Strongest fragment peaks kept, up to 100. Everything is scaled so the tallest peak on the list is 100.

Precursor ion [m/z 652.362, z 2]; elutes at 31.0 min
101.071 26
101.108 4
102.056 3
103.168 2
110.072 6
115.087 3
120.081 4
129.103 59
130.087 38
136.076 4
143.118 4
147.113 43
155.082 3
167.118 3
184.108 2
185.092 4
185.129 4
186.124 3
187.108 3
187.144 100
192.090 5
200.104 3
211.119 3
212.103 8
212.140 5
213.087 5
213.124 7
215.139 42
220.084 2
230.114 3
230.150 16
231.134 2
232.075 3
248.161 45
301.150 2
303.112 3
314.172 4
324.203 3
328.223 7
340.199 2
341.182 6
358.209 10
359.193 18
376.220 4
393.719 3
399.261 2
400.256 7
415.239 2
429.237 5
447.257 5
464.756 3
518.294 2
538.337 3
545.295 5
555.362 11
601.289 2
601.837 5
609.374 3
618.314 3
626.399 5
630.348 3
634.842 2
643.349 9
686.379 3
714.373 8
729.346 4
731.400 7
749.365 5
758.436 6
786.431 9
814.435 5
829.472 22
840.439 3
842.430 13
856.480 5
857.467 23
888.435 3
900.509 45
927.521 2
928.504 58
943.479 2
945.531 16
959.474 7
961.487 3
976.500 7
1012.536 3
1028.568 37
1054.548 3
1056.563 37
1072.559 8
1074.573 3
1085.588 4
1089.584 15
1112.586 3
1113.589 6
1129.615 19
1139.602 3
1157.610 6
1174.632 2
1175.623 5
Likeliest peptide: TLLARAC(cam)AAQTK
Estimated probability: 99%
Chemical formula: C54H98N18O17S | Theoretical neutral mass: 1302.7078 Da | Explained intensity: 79% | Protein: 26S proteasome regulatory subunit 6A (Psmc3, O88685) | Species: Mus musculus
Fragment annotation:
mz,ion
187.14,a2+
129.10,y1-H2O+
928.50,b9+
248.16,y2+
900.51,a9+
147.11,y1+
215.14,b2+
130.09,y1-NH3+
1028.57,a10+
1056.56,b10+
101.07,immonium Q
857.47,b8+
829.47,a8+
1129.62,a11+
359.19,y3-NH3+
230.15,y2-H2O+
1089.58,y10+
555.36,b5+
358.21,y3-H2O+
786.43,b7+
1072.56,y10-NH3+
212.10,internal-QT-H2O
959.47,y9-NH3+
328.22,b3+
976.50,y9+
758.44,a7+
1157.61,b11+
545.30,y10++
626.40,b6+
429.24,b8++
447.26,y4+
601.84,y11++
749.37,y7+
376.22,y3+
101.11,immonium K
185.13,internal-LA
1139.60,b11-H2O+
609.37,b6-NH3+
200.10,internal-AQ
888.44,y8-NH3+
230.11,internal-QT
303.11,internal-AC(cam)A
840.44,b8-NH3+
393.72,b7++
232.08,internal-AC(cam)
464.76,b9++
538.34,b5-NH3+
231.13,y2-NH3+
518.29,y5+
399.26,b4+
301.15,internal-AQT

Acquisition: Sample organism: Mus musculus. Sample details: fraction: SAX fraction pH 11. enzyme=trypsin. Fragmentation type: HCD.